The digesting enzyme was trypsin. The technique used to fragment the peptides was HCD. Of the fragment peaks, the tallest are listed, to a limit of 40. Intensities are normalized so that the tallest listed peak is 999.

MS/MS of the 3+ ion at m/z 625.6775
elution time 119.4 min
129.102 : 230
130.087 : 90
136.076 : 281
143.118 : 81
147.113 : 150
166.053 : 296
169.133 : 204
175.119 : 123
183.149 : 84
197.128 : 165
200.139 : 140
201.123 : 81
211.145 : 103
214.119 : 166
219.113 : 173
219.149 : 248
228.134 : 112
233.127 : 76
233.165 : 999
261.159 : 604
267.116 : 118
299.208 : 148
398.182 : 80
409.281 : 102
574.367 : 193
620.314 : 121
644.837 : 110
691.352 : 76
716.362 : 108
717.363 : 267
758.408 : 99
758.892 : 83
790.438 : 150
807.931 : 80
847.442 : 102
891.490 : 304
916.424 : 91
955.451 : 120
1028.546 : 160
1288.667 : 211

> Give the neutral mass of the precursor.
In daltons, 1874.011, from (m/z − 1.00728) × 3.

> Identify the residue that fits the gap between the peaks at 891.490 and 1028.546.
The spacing comes out at 137.056. That corresponds to histidine (H), residue mass 137.059.

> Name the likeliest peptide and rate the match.
IFVGGLPYHTTDASLRK
ID confidence: 0.99

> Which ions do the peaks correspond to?
y(1) at 147.11; y(5) at 574.37; y(7) at 790.44; y(8) at 891.49; y(9) at 1028.55; y(11) at 1288.67; y(11)²⁺ at 644.84; y(14)²⁺ at 758.41; y(15)²⁺ at 807.93; b(2) at 261.16; y(1)-H2O at 129.10; y(1)-NH3 at 130.09; y(3)-NH3²⁺ at 200.14; a(2) at 233.17; internal LP-CO at 183.15; internal SL at 201.12; internal LP at 211.15; internal VGG at 214.12; internal GGL at 228.13; internal PYH at 398.18; imm. Y at 136.08

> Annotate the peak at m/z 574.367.
At m/z 574.367: y(5), corresponding to the last 5 residues (ASLRK), charge 1+.

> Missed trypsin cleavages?
The number of missed sites is 1: after R16.